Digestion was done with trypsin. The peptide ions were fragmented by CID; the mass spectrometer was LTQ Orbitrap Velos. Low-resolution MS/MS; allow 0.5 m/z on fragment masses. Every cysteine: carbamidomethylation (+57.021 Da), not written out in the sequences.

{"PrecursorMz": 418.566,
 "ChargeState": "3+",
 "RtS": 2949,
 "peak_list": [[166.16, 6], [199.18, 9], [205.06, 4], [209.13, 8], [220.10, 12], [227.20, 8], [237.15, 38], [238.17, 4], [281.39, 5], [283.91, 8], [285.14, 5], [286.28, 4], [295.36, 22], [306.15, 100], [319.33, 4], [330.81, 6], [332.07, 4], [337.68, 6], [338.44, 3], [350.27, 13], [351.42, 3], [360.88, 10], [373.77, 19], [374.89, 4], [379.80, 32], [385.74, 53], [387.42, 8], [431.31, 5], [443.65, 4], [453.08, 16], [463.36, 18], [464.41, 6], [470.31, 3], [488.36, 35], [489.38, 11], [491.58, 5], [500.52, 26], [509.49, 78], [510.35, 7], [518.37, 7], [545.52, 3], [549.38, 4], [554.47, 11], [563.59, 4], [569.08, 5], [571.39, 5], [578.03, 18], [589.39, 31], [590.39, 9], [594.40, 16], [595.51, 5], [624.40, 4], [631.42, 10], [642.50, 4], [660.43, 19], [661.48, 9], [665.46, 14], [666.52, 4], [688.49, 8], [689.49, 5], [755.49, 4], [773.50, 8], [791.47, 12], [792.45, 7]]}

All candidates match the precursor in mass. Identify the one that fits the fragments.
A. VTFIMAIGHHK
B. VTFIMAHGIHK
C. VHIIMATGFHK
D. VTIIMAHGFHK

The answer is C. The matched b and y ions number 4 for A, 6 for B, 17 for C and 6 for D.

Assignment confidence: 0.99
Peaks accounted for:
* 209.13 = a2
* 237.15 = b2
* 295.36 = y5++
* 330.81 = y6++
* 350.27 = b3
* 351.42 = b3 13C
* 385.74 = y10+++
* 387.42 = y7-H2O++
* 431.31 = y3
* 453.08 = y8++
* 463.36 = b4
* 464.41 = b4 13C
* 470.31 = y4-H2O
* 488.36 = y4
* 489.38 = y4 13C
* 500.52 = y9-H2O++
* 509.49 = y9++
* 554.47 = b10++
* 571.39 = y5-H2O
* 578.03 = y10++
* 589.39 = y5
* 590.39 = y5 13C
* 594.40 = b5
* 595.51 = b5 13C
* 660.43 = y6
* 661.48 = y6 13C
* 665.46 = b6
* 666.52 = b6 13C
* 791.47 = y7
* 792.45 = y7 13C